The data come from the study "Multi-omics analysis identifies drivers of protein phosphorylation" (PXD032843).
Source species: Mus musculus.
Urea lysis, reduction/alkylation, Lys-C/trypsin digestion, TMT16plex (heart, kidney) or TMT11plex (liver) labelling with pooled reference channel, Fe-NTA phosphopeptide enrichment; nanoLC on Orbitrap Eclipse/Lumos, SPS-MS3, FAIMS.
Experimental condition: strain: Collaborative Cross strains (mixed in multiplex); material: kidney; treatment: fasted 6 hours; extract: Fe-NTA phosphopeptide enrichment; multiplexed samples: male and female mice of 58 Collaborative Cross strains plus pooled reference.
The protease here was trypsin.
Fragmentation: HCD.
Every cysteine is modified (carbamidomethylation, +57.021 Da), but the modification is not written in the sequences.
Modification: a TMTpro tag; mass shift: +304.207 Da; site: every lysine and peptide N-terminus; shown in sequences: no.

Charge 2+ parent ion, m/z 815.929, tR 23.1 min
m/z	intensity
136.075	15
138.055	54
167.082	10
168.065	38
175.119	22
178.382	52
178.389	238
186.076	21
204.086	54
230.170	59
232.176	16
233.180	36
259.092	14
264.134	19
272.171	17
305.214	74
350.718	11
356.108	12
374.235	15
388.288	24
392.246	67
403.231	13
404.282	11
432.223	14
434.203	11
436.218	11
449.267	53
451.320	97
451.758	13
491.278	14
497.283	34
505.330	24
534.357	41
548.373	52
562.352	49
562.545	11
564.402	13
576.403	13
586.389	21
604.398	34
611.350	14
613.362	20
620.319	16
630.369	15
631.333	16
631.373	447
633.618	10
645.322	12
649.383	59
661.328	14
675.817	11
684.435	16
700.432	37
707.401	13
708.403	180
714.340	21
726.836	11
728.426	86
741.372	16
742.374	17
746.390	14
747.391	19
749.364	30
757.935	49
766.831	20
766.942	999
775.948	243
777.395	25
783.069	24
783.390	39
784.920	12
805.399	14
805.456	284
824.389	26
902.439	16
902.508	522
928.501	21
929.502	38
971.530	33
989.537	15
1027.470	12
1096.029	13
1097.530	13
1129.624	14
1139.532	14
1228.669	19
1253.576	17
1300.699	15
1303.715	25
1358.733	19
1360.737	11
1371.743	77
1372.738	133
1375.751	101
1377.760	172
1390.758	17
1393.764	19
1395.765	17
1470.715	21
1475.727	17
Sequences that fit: {"SGLS(+79.97)PPPCK": "99%"}
PTMs: phosphorylation on S4
Calculated mass: 1629.8447 Da
Matched intensity: 53%
Cleavages seen: 8 of 8
Protein: Epithelial splicing regulatory protein 2 (Esrp2, Q8K0G8)
Taxon: Mus musculus
Precursor neutral mass: 1629.843 Da
Residues the ladder does not order: none
Matched peaks:
- 305.21: whole tag
- 392.25: b1
- 403.23: y4^2+
- 449.27: b2
- 451.32: y1
- 451.76: y5^2+
- 534.36: a3
- 562.35: b3
- 611.35: y2
- 631.37: b4-H3PO4
- 708.40: y3
- 728.43: b5-H3PO4
- 766.94: precursor-H3PO4^2+
- 805.46: y4
- 902.51: y5
- 971.53: y6-H3PO4